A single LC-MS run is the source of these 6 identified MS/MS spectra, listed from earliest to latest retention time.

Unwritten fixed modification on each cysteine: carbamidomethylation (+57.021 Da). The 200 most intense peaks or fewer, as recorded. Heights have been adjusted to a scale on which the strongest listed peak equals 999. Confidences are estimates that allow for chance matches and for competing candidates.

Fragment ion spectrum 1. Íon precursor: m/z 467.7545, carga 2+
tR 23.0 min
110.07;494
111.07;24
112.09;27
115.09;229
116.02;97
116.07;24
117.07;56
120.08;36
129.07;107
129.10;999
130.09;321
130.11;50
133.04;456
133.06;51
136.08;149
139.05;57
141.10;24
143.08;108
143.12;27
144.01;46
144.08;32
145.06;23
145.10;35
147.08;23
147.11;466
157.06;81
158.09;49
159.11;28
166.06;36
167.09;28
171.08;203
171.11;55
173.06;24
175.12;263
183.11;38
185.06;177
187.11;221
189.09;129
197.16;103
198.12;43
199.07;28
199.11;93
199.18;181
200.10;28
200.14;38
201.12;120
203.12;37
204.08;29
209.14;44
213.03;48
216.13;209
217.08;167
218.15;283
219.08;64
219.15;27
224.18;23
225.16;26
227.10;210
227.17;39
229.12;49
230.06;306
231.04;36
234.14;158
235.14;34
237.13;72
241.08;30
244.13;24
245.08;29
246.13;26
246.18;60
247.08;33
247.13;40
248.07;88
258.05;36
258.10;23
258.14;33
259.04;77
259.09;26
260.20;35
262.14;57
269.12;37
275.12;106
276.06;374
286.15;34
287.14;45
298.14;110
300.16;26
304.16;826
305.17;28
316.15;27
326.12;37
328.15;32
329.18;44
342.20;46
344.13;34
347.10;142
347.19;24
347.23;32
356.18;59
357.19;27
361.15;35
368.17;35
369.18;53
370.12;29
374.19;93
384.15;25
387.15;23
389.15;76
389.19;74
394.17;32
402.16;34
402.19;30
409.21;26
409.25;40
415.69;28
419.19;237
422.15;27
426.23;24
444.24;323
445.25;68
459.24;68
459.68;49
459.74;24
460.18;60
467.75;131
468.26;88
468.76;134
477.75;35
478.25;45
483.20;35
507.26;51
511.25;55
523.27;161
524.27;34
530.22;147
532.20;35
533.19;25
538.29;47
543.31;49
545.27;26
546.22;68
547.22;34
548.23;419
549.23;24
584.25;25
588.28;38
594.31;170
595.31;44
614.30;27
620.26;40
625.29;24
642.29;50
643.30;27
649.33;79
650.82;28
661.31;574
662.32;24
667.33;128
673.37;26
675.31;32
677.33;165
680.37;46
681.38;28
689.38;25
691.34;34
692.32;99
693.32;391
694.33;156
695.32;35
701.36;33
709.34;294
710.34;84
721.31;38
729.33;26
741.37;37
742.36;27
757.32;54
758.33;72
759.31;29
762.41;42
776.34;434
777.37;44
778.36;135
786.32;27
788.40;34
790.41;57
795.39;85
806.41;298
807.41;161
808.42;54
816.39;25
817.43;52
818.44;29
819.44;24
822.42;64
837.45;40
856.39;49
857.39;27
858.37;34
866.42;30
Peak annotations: y1-18 at 129.10, y1-17 at 130.09, y1-18+i at 130.11, Imm-C(cam) at 133.04, y1 at 147.11, y2-18 at 216.13, b2-18 at 224.18, b2-17 at 225.16, y2 at 234.14, y3 at 347.23, prec-17^2 at 459.24, prec-17^2+i at 459.74, prec^2 at 467.75, prec^2+i at 468.26, y4 at 507.26, b5 at 588.28, a6 at 673.37, y6-18 at 675.31, y6 at 693.32, y6+i at 694.33, y6+2i at 695.32, b6 at 701.36, b7 at 788.40, y7 at 806.41, y7+i at 807.41, y7+2i at 808.42
Peptide: KLGECISK, 90%
Calculated mass: 933.4954 Da; Matched intensity: 24%; Protein: CD166 antigen (ALCAM, Q9BH13); Observed mass: 933.494 Da
Another precursor seems to contribute: CDLEDER (2+, m/z 468.69): y1 at 175.12, b2 at 276.06, y2 at 304.16, b3 at 389.15, y3 at 419.19, y4 at 548.23, y5 at 661.31, y6 at 776.34

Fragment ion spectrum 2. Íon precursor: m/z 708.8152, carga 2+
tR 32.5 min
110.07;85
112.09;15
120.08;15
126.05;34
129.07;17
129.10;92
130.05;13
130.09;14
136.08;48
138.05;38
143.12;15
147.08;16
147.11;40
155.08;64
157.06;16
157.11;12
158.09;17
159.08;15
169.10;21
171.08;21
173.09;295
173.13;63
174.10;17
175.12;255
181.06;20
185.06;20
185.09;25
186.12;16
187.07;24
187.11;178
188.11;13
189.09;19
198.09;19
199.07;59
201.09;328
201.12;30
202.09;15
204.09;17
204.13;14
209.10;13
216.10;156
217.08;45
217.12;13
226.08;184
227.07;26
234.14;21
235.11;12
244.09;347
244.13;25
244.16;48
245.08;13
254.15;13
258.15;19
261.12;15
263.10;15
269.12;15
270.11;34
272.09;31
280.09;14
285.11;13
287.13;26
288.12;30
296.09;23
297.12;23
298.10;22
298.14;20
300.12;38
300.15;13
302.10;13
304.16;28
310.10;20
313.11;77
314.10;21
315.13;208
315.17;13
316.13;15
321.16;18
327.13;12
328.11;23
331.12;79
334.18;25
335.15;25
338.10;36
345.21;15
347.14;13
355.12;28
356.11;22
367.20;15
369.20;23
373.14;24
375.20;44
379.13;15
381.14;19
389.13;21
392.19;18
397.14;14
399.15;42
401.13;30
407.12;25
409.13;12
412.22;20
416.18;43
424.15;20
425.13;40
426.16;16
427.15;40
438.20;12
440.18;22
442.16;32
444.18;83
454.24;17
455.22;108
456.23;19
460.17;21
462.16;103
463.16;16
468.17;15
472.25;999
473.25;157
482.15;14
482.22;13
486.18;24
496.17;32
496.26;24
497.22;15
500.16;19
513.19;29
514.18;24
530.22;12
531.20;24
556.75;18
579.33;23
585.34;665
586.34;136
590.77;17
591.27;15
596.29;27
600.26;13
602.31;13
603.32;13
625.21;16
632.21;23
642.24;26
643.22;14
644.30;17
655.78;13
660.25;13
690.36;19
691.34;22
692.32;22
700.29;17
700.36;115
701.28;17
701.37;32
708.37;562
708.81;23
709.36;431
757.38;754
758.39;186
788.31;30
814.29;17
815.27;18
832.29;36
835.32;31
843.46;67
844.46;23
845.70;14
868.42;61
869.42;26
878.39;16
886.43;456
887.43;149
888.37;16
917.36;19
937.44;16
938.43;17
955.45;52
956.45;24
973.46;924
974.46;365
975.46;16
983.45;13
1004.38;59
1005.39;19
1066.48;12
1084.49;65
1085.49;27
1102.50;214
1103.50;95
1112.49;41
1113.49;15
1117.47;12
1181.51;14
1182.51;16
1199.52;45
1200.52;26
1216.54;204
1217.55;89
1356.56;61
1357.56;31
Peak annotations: Imm-R-17 at 112.09, y1-18 at 157.11, y1-17 at 158.09, int(EG-28) at 159.08, int(PA) at 169.10, a2 at 173.09, a2+i at 174.10, y1 at 175.12, int(EG) at 187.07, int(ES-28) at 189.09, int(ES-18) at 199.07, b2 at 201.09, b2+i at 202.09, int(EN-28) at 216.10, int(ES) at 217.08, int(EN-18) at 226.08, int(EN) at 244.09, a3 at 287.13, b3-18 at 297.12, b3-17 at 298.10, int(PAE) at 298.14, int(EGD) at 302.10, y2 at 304.16, int(NES-18) at 313.11, b3 at 315.13, b3+i at 316.13, int(NES) at 331.12, int(ENE-18) at 355.12, int(ENE) at 373.14, y3 at 375.20, int(SEGD) at 389.13, a4 at 416.18, b4-18 at 426.16, b4-17 at 427.15, b4 at 444.18, y4-18 at 454.24, y4-17 at 455.22, y4-17+i at 456.23, int(ENES) at 460.17, y4 at 472.25, y4+i at 473.25, b5-18 at 513.19, b5-17 at 514.18, b5 at 531.20, y5 at 585.34, y5+i at 586.34, y11-17^2 at 600.26, b6-18 at 642.24, b6-17 at 643.22, b6 at 660.25, y6 at 700.36, y6+i at 701.37, y7 at 757.38, y7+i at 758.39, b8-18 at 814.29, b8-17 at 815.27, b8 at 832.29, y8-18 at 868.42, y8-18+i at 869.42, y8 at 886.43, y8+i at 887.43, y9-18 at 955.45, y9-18+i at 956.45, y9 at 973.46, y9+i at 974.46, y9+2i at 975.46, y10-18 at 1084.49, y10-18+i at 1085.49, y10 at 1102.50, y10+i at 1103.50, y11-17 at 1199.52, y11-17+i at 1200.52, y11 at 1216.54, y11+i at 1217.55
Peptide: AENESEGDIPAER, 99%
Calculated mass: 1415.6165 Da; Matched intensity: 68%; Protein: Sodium/potassium/calcium exchanger 1 (SLC24A1, Q28139); Observed mass: 1415.616 Da

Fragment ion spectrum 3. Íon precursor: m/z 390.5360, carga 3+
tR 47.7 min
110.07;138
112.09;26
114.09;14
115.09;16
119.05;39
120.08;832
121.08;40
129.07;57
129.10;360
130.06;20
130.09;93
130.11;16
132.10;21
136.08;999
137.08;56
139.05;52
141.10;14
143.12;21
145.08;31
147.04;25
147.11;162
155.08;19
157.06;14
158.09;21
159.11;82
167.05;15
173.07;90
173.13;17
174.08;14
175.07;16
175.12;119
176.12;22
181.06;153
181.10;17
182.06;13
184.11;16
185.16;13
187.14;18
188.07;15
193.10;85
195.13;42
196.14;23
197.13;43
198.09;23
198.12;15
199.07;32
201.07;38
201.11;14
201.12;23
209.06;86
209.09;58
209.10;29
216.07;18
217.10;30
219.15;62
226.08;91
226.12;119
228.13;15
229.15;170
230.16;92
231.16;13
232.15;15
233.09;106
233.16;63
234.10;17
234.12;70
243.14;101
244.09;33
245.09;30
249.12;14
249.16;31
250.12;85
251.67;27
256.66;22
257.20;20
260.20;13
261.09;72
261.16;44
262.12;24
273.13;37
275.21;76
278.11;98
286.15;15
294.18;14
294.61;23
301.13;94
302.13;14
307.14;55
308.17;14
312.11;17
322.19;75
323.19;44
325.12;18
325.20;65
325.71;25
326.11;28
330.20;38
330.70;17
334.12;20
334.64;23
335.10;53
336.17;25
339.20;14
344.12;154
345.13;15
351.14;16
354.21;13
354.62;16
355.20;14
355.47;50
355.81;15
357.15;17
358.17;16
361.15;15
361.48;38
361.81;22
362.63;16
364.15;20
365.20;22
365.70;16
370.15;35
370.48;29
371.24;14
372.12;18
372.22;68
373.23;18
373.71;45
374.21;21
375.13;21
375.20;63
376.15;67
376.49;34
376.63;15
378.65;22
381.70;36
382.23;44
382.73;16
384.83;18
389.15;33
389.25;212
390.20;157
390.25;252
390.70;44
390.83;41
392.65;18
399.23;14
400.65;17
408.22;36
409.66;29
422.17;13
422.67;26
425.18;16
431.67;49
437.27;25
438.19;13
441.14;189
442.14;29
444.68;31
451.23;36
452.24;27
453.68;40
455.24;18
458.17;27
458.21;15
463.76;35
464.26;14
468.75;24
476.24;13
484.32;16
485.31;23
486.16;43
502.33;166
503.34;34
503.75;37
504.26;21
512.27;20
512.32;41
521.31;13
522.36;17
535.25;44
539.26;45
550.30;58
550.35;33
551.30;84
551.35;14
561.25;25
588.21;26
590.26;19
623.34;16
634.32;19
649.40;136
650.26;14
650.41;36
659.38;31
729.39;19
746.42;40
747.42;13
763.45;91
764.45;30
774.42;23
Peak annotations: Imm-F at 120.08, Imm-F+i at 121.08, y1-18 at 129.10, y1-17 at 130.09, y1-18+i at 130.11, Imm-Y at 136.08, Imm-Y+i at 137.08, y1 at 147.11, y3^2 at 195.13, b2-18 at 226.08, b2 at 244.09, y4^2 at 251.67, y2-18 at 257.20, y2 at 275.21, y5^2 at 325.20, y5^2+i at 325.71, y3-18 at 371.24, y3-17 at 372.22, y3-17+i at 373.23, y6-17^2 at 373.71, y6-17^2+i at 374.21, int(NFL) at 375.20, y6^2 at 382.23, y6^2+i at 382.73, int(YNF) at 425.18, y7-17^2 at 455.24, y7^2 at 463.76, y7^2+i at 464.26, y4-18 at 484.32, y4-17 at 485.31, y4 at 502.33, y4+i at 503.34, y8-17^2 at 512.27, y5 at 649.40, b5-18 at 650.26, y5+i at 650.41, y6-17 at 746.42, y6-17+i at 747.42, y6 at 763.45, y6+i at 764.45
Peptide: ENYNFLNKK, 99%
Calculated mass: 1168.5877 Da; Matched intensity: 38%; Protein: Regulator of G-protein signaling 9 (RGS9, O46469); Observed mass: 1168.586 Da

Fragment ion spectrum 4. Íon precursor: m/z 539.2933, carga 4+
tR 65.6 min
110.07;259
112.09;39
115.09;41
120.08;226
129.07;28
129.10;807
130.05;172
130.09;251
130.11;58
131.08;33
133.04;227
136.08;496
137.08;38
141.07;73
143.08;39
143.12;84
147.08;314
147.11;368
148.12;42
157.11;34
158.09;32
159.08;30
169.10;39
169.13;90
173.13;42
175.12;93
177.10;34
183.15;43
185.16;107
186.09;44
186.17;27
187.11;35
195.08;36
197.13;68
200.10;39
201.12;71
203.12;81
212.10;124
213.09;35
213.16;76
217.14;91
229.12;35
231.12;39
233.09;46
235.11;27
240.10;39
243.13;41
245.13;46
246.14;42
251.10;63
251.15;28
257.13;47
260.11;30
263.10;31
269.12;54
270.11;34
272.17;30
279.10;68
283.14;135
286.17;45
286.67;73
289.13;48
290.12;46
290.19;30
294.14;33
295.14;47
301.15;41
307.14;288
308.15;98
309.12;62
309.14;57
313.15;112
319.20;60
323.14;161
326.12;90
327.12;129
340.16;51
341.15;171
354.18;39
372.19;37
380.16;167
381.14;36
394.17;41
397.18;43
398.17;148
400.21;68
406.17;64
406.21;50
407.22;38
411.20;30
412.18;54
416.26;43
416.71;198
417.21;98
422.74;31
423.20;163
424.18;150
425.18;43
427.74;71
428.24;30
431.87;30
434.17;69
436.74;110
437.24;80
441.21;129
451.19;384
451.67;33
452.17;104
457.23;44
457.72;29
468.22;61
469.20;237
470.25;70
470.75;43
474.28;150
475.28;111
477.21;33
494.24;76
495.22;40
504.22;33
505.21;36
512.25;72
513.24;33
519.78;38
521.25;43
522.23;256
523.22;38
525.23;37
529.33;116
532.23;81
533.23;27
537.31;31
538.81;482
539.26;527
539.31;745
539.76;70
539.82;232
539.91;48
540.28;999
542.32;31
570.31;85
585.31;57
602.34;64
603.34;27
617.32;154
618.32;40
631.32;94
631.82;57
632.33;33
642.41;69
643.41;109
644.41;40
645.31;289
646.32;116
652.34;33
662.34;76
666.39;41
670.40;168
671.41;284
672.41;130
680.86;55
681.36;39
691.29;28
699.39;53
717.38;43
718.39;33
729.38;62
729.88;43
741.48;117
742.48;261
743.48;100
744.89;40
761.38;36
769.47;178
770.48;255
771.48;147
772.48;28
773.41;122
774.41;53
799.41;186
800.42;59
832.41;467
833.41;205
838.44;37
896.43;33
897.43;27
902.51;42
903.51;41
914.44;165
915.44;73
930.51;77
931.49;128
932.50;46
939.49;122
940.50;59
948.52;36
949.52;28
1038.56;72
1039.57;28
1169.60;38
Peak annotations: Imm-H at 110.07, Imm-R-17 at 112.09, y1-18 at 129.10, y1-17 at 130.09, y1-18+i at 130.11, a1 at 133.04, y1 at 147.11, y1+i at 148.12, y2-17 at 201.12, y3 at 319.20, b8-18^2 at 427.74, b8-18^2+i at 428.24, b8^2 at 436.74, b8^2+i at 437.24, y9^2 at 470.25, y9^2+i at 470.75, y10^2 at 519.78, y5 at 529.33, b5 at 532.23, b5+i at 533.23, y11^2 at 585.31, a6 at 617.32, a6+i at 618.32, b6 at 645.31, b6+i at 646.32, y6 at 666.39, b14^2 at 744.89, b7 at 773.41, b7+i at 774.41, y8 at 838.44, y9 at 939.49, y9+i at 940.50, y10 at 1038.56, y10+i at 1039.57, y11 at 1169.60
Peptide: CRSAGIKVIMVTGDHPITAK, 99%
Calculated mass: 2153.1449 Da; Matched intensity: 20%; Observed mass: 2153.144 Da

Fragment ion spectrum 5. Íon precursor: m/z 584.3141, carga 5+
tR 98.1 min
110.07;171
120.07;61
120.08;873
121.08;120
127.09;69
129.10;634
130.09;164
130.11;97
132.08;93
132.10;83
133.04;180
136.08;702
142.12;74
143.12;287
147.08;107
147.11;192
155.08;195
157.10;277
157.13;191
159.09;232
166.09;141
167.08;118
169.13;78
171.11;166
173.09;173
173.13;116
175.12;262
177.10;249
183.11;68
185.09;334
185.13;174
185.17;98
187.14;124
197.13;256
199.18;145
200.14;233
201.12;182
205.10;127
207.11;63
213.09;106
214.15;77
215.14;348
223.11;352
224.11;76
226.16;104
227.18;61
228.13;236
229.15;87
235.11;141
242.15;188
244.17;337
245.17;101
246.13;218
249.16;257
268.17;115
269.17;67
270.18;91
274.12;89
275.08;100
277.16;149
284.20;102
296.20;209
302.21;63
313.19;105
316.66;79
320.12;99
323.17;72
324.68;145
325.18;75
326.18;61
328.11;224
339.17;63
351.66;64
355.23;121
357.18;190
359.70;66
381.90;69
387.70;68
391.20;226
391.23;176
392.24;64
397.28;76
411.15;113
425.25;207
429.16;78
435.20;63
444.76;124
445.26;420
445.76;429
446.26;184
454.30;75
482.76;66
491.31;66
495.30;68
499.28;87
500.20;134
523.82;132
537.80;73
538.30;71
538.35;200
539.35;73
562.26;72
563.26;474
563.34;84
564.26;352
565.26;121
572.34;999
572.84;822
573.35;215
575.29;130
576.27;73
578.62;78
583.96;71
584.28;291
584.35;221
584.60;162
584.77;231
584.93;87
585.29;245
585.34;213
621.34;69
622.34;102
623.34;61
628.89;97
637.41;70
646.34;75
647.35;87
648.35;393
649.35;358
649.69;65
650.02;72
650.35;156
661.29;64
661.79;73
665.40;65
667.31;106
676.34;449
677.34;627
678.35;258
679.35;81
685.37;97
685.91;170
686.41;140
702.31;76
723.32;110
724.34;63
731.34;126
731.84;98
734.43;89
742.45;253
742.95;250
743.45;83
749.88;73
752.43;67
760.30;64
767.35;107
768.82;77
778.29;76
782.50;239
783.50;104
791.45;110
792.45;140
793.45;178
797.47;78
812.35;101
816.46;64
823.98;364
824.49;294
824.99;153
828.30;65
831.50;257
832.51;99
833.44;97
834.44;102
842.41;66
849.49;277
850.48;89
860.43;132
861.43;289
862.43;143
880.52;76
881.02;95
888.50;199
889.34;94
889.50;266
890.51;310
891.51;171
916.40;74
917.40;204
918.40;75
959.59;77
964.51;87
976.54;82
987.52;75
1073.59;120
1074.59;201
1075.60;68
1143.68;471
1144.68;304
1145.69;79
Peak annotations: Imm-H at 110.07, Imm-C(cam) at 133.04, Imm-Y at 136.08, y1 at 175.12, a2 at 187.14, b2-18 at 197.13, b2 at 215.14, b3-18 at 296.20, int(PSK) at 313.19, int(PDD) at 328.11, y10^3 at 381.90, int(YLN) at 391.20, int(PDDT) at 429.16, y13^3 at 495.30, int(PDDTA) at 500.20, y9^2 at 523.82, y4 at 538.35, y4+i at 539.35, y10-18^2 at 563.34, y10^2 at 572.34, y10^2+i at 572.84, y10^2+2i at 573.35, y11^2 at 628.89, y5 at 637.41, y12^2 at 685.91, y12^2+i at 686.41, b7-18 at 724.34, y13^2 at 742.45, y13^2+i at 742.95, y13^2+2i at 743.45, y14^2 at 823.98, y14^2+i at 824.49, y14^2+2i at 824.99, y7 at 831.50, y15^2 at 880.52, y15^2+i at 881.02, y8 at 959.59, y10 at 1143.68, y10+i at 1144.68, y10+2i at 1145.69
Peptide: LTVPDDTAANCIYLNIPSKGHVLLHR, 90%
Calculated mass: 2916.5280 Da; Matched intensity: 27%; Protein: N(G),N(G)-dimethylarginine dimethylaminohydrolase 1 (DDAH1, P56965); Observed mass: 2916.534 Da

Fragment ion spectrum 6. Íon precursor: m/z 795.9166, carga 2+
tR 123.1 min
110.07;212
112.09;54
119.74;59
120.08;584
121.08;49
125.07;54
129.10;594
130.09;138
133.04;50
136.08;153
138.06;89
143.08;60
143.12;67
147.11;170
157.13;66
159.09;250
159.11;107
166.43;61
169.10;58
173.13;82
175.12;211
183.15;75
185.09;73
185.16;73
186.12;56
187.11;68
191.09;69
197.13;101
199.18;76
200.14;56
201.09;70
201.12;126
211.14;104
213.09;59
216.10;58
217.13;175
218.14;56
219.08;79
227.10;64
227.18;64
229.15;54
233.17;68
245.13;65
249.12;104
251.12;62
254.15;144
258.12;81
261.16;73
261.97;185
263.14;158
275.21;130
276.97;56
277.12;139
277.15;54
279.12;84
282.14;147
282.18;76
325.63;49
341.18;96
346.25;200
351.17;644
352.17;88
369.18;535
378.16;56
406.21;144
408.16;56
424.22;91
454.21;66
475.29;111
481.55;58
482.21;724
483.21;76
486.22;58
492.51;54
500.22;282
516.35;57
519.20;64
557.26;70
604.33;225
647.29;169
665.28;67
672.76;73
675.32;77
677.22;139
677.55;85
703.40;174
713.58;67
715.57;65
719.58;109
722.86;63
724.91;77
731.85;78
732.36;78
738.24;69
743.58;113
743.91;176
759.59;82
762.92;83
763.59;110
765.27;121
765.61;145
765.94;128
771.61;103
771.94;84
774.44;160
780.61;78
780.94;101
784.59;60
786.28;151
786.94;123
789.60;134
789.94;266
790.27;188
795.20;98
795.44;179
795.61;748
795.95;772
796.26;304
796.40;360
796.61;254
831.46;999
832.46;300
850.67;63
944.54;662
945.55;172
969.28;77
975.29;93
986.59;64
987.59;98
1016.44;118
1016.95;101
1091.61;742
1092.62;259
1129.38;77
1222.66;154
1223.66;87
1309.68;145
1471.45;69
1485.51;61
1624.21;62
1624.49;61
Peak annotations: Imm-F at 120.08, Imm-F+i at 121.08, y1-18 at 129.10, y1-17 at 130.09, y1 at 147.11, int(VS-28) at 159.11, int(VS-18) at 169.10, int(VS) at 187.11, int(SM-28) at 191.09, int(AK) at 200.14, int(EA) at 201.09, int(SM) at 219.08, int(FL-28) at 233.17, int(MF-28) at 251.12, a3 at 254.15, int(FL) at 261.16, y2 at 275.21, int(MF) at 279.12, b3 at 282.14, a4 at 341.18, y3 at 346.25, b4-18 at 351.17, b4-18+i at 352.17, b4 at 369.18, y4 at 475.29, b5-18 at 482.21, b5-18+i at 483.21, b5 at 500.22, y5 at 604.33, b6 at 647.29, y6 at 703.40, b14^2 at 722.86, y7 at 774.44, y8 at 831.46, y8+i at 832.46, y9 at 944.54, y9+i at 945.55, y10 at 1091.61, y10+i at 1092.62, y11 at 1222.66, y11+i at 1223.66, y12 at 1309.68
Peptide: (-17.03)-QAVSMFLGAVEEAKK, 99%
Calculated mass: 1589.8123 Da; Matched intensity: 46%; Protein: Alpha-aminoadipic semialdehyde dehydrogenase (ALDH7A1, Q2KJC9); Observed mass: 1589.819 Da

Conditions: Sampled organism(s): Bos taurus. Recorded for this sample: material: rod outer segment membranes. Enzyme used for proteolysis: trypsin. Peptides were fragmented with HCD and the spectra were recorded on Orbitrap Exploris 480.